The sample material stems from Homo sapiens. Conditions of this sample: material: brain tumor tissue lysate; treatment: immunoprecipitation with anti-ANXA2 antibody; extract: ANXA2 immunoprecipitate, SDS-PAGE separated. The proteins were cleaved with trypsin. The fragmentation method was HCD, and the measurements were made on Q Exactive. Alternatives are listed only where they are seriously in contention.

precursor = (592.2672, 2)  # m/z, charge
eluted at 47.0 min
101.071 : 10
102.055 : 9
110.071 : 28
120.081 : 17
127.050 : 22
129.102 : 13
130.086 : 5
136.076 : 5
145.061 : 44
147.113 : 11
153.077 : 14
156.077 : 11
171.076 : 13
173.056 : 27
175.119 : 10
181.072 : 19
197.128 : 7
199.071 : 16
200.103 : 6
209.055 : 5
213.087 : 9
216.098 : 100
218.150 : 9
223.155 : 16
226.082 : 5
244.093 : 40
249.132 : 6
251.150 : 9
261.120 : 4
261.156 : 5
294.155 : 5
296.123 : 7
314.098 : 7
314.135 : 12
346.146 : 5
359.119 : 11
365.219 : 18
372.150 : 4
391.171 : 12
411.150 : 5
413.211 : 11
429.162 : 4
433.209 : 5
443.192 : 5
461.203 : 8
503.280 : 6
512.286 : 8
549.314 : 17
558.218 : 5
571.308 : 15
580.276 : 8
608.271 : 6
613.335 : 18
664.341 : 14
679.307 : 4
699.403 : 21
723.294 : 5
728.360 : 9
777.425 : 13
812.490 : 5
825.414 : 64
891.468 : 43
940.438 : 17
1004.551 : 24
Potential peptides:
1) (+57.02)-DADPDTFFAK, 50%
2) D(+57.02)ADPDTFFAK, 40%
Species: Homo sapiens
Measured neutral mass: 1182.520 Da
Ion assignments (top candidate): [(147.113, "y1"), (218.150, "y2"), (365.219, "y3"), (512.286, "y4"), (613.335, "y5"), (728.360, "y6"), (825.414, "y7"), (413.211, "y7++"), (940.438, "y8"), (173.056, "b1"), (244.093, "b2"), (359.119, "b3"), (129.102, "y1-H2O"), (130.086, "y1-NH3"), (226.082, "b2-H2O"), (145.061, "a1"), (216.098, "a2"), (213.087, "internal DP"), (296.123, "internal PDT-H2O"), (314.135, "internal PDT"), (429.162, "internal DPDT"), (461.203, "internal PDTF"), (608.271, "internal PDTFF"), (679.307, "internal PDTFFA"), (120.081, "Imm-F")]